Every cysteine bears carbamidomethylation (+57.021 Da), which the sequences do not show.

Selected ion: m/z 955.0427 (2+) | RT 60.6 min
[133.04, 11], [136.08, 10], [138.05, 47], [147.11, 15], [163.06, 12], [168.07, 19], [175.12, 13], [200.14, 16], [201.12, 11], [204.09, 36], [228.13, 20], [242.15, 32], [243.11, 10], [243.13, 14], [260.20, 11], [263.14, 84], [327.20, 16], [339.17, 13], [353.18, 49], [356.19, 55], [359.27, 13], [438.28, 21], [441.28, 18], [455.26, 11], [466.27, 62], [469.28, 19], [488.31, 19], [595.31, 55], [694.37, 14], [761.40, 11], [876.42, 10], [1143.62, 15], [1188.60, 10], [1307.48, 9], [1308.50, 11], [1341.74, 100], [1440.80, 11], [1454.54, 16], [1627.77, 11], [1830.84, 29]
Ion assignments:
ion	m/z
y1 +K	147.11
y2 +I	260.20
y13	1341.74
y14 +V	1440.80
b2 +LQ	242.15
b3 +N	356.19
b4 +I	469.28
b3-NH3	339.17
a4	441.28
int. NIV	327.20
int. QNIV	455.26
Best candidate: LQNIVPTGATNLQEGLIK, probability 0.90
Monoisotopic mass: 1908.0680 Da
Mass error: +1.5 ppm
Share of listed intensity explained: 31%
Bonds covered: 6 of 17
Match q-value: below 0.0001
Measured neutral mass: 1908.071 Da
Order taken from the database: L1-Q2, P6-L16

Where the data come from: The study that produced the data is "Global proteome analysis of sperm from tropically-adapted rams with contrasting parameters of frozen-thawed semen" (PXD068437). The material is from Ovis aries. Conditions of this sample: strain: hair sheep. Proteins were subjected to digestion with trypsin. The instrument used was Q Exactive Plus.